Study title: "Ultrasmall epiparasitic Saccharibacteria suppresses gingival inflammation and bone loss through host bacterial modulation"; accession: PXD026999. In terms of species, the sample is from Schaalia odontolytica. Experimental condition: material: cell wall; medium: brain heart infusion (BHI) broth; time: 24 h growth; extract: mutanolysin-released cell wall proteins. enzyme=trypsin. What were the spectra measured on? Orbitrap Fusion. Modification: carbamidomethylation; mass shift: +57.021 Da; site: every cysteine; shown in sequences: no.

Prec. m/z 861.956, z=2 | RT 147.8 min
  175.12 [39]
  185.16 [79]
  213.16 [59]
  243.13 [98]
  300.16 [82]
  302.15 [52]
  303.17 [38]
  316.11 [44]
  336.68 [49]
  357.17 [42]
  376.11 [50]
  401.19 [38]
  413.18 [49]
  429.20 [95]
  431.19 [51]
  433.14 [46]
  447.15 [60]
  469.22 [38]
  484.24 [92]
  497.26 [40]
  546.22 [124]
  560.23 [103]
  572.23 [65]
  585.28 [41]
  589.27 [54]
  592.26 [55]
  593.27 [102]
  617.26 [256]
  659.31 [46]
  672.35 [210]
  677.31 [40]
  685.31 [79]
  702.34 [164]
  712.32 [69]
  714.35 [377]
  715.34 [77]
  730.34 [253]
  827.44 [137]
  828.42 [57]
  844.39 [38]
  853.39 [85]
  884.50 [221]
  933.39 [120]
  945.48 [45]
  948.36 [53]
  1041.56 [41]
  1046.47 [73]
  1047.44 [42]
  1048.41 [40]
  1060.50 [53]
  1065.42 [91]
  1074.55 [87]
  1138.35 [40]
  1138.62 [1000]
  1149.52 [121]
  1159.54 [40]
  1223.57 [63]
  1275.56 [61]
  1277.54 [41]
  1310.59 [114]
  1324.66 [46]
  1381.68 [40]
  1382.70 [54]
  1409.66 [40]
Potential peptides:
  VLEGGEPTIIPNAEGAR (confident)
Modifications: none | Elemental formula: C74H123N21O26 | Theoretical neutral mass: 1721.8948 Da | Share of listed intensity explained: 32% | Backbone bonds with an ion: 9 of 16 | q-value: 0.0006 | Protein match: Chaperone protein DnaK (dnaK, A0A0V8RYB4) | Species: Schaalia odontolytica | Cleavage: one end was not made by the enzyme | Residues whose order the peaks leave open: V1-L2, G5-E6, T8-I9, P11-E14, G15-A16
Annotated peaks:
ion	m/z
y1	175.12
a2	185.16
b2	213.16
y3	303.17
int. LEGG	357.17
b6	585.28
y7	714.35
y8	827.44
y10	1041.56
y11	1138.62
y13	1324.66
y14	1381.68